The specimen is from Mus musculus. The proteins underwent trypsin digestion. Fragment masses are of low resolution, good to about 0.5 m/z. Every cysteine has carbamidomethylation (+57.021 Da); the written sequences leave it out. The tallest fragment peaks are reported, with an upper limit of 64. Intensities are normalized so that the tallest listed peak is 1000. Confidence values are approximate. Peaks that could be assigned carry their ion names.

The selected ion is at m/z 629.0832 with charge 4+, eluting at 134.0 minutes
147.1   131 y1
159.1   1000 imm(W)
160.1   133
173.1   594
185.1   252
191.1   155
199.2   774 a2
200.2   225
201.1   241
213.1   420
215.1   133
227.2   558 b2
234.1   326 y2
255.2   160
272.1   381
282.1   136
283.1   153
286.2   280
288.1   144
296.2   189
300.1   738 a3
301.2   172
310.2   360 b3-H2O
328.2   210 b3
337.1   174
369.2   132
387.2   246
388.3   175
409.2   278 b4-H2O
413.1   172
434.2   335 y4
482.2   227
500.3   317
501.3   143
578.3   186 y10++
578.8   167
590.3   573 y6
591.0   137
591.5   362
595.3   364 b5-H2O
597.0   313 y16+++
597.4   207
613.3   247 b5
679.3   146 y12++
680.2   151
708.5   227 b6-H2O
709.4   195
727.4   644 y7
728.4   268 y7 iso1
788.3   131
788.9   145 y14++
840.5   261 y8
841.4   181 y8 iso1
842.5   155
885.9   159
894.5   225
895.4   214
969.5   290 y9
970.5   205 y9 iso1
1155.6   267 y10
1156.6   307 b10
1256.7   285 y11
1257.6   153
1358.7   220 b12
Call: LLTVWLPDSMTTWEIHGVSLSK [very strong, 99%]
Mods: none | Chemical formula: C116H181N27O33S | Matched intensity: 56%